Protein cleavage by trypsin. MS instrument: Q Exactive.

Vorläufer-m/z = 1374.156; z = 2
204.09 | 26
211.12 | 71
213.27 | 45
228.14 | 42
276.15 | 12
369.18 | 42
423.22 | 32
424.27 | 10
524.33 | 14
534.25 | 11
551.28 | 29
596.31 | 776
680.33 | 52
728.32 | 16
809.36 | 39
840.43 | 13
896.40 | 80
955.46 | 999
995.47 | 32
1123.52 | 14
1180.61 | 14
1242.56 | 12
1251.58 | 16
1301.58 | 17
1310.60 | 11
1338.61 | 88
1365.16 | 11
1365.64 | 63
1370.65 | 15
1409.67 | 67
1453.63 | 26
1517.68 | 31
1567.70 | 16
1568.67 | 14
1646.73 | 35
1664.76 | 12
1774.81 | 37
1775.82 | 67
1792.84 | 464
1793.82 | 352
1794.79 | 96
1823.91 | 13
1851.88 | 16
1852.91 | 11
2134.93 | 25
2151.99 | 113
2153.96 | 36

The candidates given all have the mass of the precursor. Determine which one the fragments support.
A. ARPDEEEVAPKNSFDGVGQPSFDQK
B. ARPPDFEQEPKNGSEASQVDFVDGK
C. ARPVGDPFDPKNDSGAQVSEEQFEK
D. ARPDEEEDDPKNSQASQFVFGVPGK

Choose C, ARPVGDPFDPKNDSGAQVSEEQFEK.

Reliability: very strong, 99%
What each peak is: {"211.12": "b2-NH3+", "228.14": "b2+", "276.15": "y2+", "369.18": "internal-PVGD", "423.22": "y3+", "424.27": "b4+", "534.25": "y4-NH3+", "551.28": "y4+", "596.31": "b6+", "680.33": "y5+", "809.36": "y6+", "840.43": "b8+", "896.40": "y7+", "955.46": "b9+", "995.47": "y8+", "1123.52": "y9+", "1180.61": "b11+", "1251.58": "y11+", "1338.61": "y12+", "1365.16": "p-H2O++", "1365.64": "p-NH3++", "1409.67": "b13+", "1453.63": "y13+", "1567.70": "y14+", "1774.81": "y16-H2O+", "1775.82": "y16-NH3+", "1792.84": "y16+", "1823.91": "a18+", "1851.88": "b18+", "2134.93": "y19-NH3+", "2151.99": "y19+"}